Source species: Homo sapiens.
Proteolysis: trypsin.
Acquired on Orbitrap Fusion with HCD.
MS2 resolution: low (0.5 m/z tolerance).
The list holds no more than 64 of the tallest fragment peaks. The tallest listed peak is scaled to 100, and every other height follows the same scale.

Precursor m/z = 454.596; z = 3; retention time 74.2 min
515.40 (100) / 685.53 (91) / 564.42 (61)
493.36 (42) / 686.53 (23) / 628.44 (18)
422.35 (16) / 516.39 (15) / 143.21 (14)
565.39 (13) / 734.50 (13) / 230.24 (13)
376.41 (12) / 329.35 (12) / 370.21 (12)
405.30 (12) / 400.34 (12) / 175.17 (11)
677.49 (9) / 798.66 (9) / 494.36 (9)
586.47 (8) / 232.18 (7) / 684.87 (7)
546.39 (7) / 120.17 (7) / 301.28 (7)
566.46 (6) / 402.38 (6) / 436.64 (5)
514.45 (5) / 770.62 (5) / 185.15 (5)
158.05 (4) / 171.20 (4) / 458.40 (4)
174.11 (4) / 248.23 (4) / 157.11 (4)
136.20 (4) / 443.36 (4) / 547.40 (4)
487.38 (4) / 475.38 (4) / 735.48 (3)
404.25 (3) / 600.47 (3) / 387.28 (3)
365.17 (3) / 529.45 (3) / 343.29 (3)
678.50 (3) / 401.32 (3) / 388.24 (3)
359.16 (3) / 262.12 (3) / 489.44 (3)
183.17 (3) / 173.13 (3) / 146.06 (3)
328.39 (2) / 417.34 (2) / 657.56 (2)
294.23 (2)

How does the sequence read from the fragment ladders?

The precursor appears at m/z 454.596 with charge 3+; its neutral mass is 1360.766 Da.

Start at 19.018 (water plus a proton) and follow the y series from the C-terminus:
y1 175.17: +156.15 = R
y2 232.18: +57.01 = G
y(n) 422.35: +190.17 = a gap that this step does not resolve
y(n) 493.36: +71.01 = A
y(n) 564.42: +71.06 = A
y(n) 677.49: +113.07 = L/I
y(n) 734.50: +57.01 = G
From: last y ion; to: whole peptide (MH+); difference: 627.27 = a gap that this step does not resolve

b ladder, read from the N-terminal end, beginning with a proton (1.007):
b1 329.35: +328.34 = V with the terminal +229.16
b2 400.34: +70.99 = A
b3 515.40: +115.06 = D
b4 628.44: +113.04 = L/I
b5 685.53: +57.09 = G
b6 798.66: +113.13 = L/I

From these steps alone: [+229.1629]-VADLGLAA{190.17}GR. Read L as L or I.

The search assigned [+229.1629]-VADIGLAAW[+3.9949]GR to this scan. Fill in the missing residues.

W[+3.9949] weighs 190.074, for the gap of 190.17.
Its calculated mass is 1360.767 Da, and the precursor gives 1360.766.

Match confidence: 0.90
Peak assignments: b3 at 515.40 | b5 at 685.53 | y5 at 564.42 | y4 at 493.36 | b5+i at 686.53 | b4 at 628.44 | y3 at 422.35 | b3+i at 516.39 | y5+i at 565.39 | y7 at 734.50 | b1 at 329.35 | y3-17 at 405.30 | b2 at 400.34 | y1 at 175.17 | y6 at 677.49 | b6 at 798.66 | y4+i at 494.36 | y2 at 232.18 | a3 at 487.38 | y4-18 at 475.38 | y7+i at 735.48 | b5^2 at 343.29 | y6+i at 678.50 | b2+i at 401.32